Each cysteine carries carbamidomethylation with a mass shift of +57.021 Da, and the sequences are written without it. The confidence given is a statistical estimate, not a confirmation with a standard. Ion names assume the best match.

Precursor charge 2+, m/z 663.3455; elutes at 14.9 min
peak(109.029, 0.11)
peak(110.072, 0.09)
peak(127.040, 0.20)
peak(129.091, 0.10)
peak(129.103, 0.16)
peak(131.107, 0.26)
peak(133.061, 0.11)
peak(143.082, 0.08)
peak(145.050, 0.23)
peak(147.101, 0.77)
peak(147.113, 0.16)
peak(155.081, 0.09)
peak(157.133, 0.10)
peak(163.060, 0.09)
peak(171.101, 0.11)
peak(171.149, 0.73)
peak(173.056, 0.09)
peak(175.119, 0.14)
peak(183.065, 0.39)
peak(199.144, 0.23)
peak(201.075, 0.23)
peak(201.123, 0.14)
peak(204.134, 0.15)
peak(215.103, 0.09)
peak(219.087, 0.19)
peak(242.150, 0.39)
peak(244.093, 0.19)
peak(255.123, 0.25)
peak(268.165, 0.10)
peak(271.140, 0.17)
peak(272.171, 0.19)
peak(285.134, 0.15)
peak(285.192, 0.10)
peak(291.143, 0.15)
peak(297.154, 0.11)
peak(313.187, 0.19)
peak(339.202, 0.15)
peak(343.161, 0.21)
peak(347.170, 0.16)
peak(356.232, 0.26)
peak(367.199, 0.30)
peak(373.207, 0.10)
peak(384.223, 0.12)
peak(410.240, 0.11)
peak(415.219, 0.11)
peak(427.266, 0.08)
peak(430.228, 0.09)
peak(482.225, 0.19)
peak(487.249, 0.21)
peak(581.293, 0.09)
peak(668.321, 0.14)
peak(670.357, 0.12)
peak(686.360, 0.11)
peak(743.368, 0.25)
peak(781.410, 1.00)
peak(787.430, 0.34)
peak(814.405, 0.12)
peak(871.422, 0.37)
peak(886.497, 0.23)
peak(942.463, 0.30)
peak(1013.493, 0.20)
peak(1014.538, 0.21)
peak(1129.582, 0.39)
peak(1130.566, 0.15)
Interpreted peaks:
- 147.11: y1
- 373.21: y3
- 430.23: y4
- 487.25: y5
- 743.37: y9
- 814.41: y10
- 871.42: y11
- 942.46: y12
- 1013.49: y13
- 242.15: b3
- 313.19: b4
- 384.22: b5
- 129.10: y1-18
- 285.19: a4
- 356.23: a5
Likeliest peptide: AGLAAAGAGGAAGGPEK 99%
Mods: none
Calculated monoisotopic mass: 1324.6735 Da
Precursor mass error: +2.2 ppm
Source protein: Calponin-homology (CH) domain-containing protein (CHLRE_17g704300v5, A0A2K3CP55)
Residues: 2916-2932
Taxon: Chlamydomonas reinhardtii
Observed mass: 1324.676 Da
Stretches of unproven order: A1-L3, G9-A12, P15-E16

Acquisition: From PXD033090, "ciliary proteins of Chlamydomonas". The sample comes from Chlamydomonas reinhardtii. Recorded for this sample: strain: 21gr (CC-1690, mt+); genotype: wild type; material: cilia. Digestion: trypsin. How were the spectra acquired? On Q Exactive HF, using HCD.